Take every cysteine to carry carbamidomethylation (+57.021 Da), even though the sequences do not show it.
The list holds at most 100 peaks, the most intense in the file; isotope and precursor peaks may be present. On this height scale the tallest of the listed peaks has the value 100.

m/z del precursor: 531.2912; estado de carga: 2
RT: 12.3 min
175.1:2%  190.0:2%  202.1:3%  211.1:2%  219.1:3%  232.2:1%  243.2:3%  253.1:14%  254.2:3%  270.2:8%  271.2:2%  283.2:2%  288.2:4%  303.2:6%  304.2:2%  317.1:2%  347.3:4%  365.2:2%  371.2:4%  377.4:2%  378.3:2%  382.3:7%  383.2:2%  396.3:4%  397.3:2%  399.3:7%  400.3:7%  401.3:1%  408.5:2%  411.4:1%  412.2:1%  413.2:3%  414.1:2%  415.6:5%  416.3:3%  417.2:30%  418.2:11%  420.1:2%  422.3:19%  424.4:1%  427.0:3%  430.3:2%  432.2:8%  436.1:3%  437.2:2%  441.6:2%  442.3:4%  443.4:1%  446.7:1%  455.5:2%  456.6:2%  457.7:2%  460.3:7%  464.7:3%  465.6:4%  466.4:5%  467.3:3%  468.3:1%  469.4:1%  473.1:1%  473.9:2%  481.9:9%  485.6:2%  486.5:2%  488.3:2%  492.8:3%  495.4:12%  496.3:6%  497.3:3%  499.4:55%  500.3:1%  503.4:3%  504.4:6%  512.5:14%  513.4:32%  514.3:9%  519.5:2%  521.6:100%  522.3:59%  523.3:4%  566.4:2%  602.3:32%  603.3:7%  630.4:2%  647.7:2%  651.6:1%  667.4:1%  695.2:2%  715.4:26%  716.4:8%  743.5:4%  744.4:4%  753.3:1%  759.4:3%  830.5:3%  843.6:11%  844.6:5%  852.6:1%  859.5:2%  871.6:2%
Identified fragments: 303.2 y3 +AGR, 602.3 y6 +AVE, 715.4 y7 +L, 843.6 y8 +K, 422.3 y8^2, 219.1 b2 +AM(ox), 347.3 b3 +K, 460.3 b4 +L, 630.4 b6 +AV, 759.4 b7 +E, 830.5 b8 +A, 442.3 b4-H2O, 513.4 b5-H2O, 859.5 a9, 443.4 b4-H2O 13C, 603.3 y6 13C, 716.4 y7 13C, 844.6 y8 13C
Candidate: AM(ox)KLAVEAGR
How sure: very high
Modifications: oxidation on M2
Theoretical neutral mass: 1060.5699 Da
Error: -1.9 ppm
Explained intensity: 26%
Backbone bonds with an ion: 6 of 9
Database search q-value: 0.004
Species: Bacillus subtilis
Measured neutral mass: 1060.568 Da

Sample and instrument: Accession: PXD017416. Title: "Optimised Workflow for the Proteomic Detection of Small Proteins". The biological material was derived from Bacillus subtilis subsp. subtilis str. 168. Protease used: trypsin. Dissociation method: CID. Low-resolution MS/MS; allow 0.5 m/z on fragment masses.